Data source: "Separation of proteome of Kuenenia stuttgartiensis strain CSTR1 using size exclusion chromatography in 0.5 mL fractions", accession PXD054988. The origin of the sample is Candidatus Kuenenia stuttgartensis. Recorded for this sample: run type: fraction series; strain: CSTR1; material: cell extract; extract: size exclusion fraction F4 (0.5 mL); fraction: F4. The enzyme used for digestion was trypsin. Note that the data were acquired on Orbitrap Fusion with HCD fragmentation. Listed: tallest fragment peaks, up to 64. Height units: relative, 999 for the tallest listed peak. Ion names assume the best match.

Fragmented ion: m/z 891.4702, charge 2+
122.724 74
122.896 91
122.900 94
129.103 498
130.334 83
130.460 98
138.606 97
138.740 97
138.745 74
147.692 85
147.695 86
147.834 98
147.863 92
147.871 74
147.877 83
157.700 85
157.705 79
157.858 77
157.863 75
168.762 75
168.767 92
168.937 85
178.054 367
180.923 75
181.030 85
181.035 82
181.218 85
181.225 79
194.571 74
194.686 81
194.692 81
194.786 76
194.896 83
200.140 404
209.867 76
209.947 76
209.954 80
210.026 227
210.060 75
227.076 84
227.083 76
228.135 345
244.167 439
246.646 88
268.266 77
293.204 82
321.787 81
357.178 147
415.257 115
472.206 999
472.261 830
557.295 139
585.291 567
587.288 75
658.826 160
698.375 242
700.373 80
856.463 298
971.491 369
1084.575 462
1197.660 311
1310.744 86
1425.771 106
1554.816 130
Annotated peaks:
m/z 472.206: b4
m/z 472.261: y4
m/z 585.291: b5
m/z 129.103: a1
m/z 1084.575: y10
m/z 244.167: y2
m/z 200.140: a2
m/z 971.491: y9
m/z 228.135: b2
m/z 1197.660: y11
m/z 856.463: y8
m/z 698.375: b6
m/z 357.178: b3
m/z 557.295: a5
m/z 1554.816: y14
m/z 1425.771: y13
m/z 1310.744: y12
m/z 700.373: y6
m/z 587.288: y5
Call: (+57.02)-VAEDLLIDGVLDPMPK, probability 70%